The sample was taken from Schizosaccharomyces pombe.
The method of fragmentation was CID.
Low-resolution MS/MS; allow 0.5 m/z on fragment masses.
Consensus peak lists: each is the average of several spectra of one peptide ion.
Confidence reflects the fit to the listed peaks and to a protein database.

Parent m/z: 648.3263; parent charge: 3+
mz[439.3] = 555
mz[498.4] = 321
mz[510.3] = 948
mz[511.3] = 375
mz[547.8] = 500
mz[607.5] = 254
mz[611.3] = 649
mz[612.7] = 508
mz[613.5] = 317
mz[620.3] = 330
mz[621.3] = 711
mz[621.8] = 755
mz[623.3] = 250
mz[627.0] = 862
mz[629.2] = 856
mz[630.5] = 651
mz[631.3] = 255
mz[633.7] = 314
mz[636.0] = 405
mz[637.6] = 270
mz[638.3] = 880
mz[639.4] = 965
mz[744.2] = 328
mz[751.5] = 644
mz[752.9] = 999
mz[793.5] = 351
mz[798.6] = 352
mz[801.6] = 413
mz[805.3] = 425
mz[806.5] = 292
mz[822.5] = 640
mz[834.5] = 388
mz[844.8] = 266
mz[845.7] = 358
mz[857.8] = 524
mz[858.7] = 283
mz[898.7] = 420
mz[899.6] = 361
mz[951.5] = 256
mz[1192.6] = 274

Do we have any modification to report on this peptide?
None.

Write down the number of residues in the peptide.
17 amino acid residues.

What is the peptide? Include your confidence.
LDITSVSEFEALQAYEK
Confidence: high, 99%

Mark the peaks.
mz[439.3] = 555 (y3+)
mz[498.4] = 321 (n/a)
mz[510.3] = 948 (y4+)
mz[511.3] = 375 (y4+ isotope)
mz[547.8] = 500 (n/a)
mz[607.5] = 254 (n/a)
mz[611.3] = 649 (n/a)
mz[612.7] = 508 (n/a)
mz[613.5] = 317 (n/a)
mz[620.3] = 330 (n/a)
mz[621.3] = 711 (n/a)
mz[621.8] = 755 (n/a)
mz[623.3] = 250 (n/a)
mz[627.0] = 862 (n/a)
mz[629.2] = 856 (n/a)
mz[630.5] = 651 (n/a)
mz[631.3] = 255 (n/a)
mz[633.7] = 314 (n/a)
mz[636.0] = 405 (n/a)
mz[637.6] = 270 (n/a)
mz[638.3] = 880 (y5+)
mz[639.4] = 965 (n/a)
mz[744.2] = 328 (n/a)
mz[751.5] = 644 (y6+)
mz[752.9] = 999 (b14++)
mz[793.5] = 351 (n/a)
mz[798.6] = 352 (n/a)
mz[801.6] = 413 (y14++)
mz[805.3] = 425 (n/a)
mz[806.5] = 292 (n/a)
mz[822.5] = 640 (y7+)
mz[834.5] = 388 (b15++)
mz[844.8] = 266 (n/a)
mz[845.7] = 358 (n/a)
mz[857.8] = 524 (y15++)
mz[858.7] = 283 (n/a)
mz[898.7] = 420 (n/a)
mz[899.6] = 361 (n/a)
mz[951.5] = 256 (y8+)
mz[1192.6] = 274 (b11+)

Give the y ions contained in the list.
y3, y4, y5, y6, y7, y8, y14 and y15.